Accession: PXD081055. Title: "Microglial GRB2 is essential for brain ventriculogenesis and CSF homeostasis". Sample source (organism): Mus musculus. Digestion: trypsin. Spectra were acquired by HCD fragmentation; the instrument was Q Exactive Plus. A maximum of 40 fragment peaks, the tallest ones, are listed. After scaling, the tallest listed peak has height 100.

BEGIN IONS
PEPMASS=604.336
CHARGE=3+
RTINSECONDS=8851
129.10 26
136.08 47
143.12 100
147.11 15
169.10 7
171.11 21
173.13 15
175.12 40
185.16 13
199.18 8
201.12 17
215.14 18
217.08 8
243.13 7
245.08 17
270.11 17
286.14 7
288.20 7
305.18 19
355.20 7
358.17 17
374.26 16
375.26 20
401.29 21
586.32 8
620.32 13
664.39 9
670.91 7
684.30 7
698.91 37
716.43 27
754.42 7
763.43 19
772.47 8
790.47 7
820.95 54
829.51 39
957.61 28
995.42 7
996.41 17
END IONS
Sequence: GIDEGPDGLKLISDIIR
Match confidence: 0.99
Chemical formula: C79H135N21O27 | Explained intensity: 62% | Bond coverage: 9 of 16 | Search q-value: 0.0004 | Species: Mus musculus | Observed mass: 1809.986 Da | Order taken from the database: G1-I2, G5-L9, I12-D14
Peaks accounted for: {"y1 +R": 175.12, "y2 +I": 288.20, "y3 +I": 401.29, "y6 +ISD": 716.43, "y7 +L": 829.51, "y8 +K": 957.61, "y13^2": 698.91, "y14^2 +E": 763.43, "y15^2 +D": 820.95, "b2 +GI": 171.11, "b3 +D": 286.14, "y5-NH3": 586.32, "y14-H2O^2": 754.42, "a2": 143.12, "internal IS-CO": 173.13, "internal IS": 201.12, "internal DE-CO": 217.08, "internal DE": 245.08, "internal GPD": 270.11}